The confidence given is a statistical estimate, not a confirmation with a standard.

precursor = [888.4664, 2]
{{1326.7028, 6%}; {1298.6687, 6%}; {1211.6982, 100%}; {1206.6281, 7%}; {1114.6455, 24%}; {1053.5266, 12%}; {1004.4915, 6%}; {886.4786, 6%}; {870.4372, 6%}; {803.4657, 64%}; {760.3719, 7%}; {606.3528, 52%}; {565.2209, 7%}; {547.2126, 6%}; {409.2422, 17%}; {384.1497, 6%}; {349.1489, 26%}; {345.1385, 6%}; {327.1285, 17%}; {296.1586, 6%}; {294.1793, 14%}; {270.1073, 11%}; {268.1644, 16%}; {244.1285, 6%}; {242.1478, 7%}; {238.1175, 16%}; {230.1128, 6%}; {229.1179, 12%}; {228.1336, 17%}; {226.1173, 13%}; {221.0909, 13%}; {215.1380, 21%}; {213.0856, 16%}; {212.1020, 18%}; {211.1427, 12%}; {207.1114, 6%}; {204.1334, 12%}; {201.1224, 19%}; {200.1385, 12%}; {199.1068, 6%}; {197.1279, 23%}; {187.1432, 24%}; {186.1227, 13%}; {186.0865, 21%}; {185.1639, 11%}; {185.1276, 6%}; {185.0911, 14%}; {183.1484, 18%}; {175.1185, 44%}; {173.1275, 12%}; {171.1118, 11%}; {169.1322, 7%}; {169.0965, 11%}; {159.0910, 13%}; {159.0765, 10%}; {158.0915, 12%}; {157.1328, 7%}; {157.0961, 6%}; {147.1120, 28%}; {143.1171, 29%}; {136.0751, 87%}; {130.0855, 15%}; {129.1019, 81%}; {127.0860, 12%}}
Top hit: YGQTDPPTIPVAELFK
Reliability: 0.90
PTMs: none | Formula: C83H126N18O25 | Calculated monoisotopic mass: 1774.9142 Da | Precursor error: +2.3 ppm | Share of listed intensity explained: 50% | Backbone bonds with an ion: 7 of 15 | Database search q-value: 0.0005 | Taxon: Phaeodactylum tricornutum | Measured neutral mass: 1774.918 Da | Order not shown by the fragments: Y1-G2, T4-D5, P7-I9, P10-L14
Labelled peaks: 129.10 y1-H2O | 130.09 y1-NH3 | 136.08 imm. Y | 147.11 y1 | 221.09 b2 | 268.16 internal PVA | 294.18 y2 | 296.16 internal PPT | 327.13 internal QTD-H2O | 345.14 internal QTD | 349.15 b3 | 409.24 internal PPTI | 547.21 b5-H2O | 565.22 b5 | 606.35 y11^2 | 803.47 y7 | 1114.65 y10 | 1211.70 y11

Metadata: The origin of the sample is Phaeodactylum tricornutum. Sample details: material: cells. Digestion protease: trypsin. The peptides were measured on Q Exactive Plus.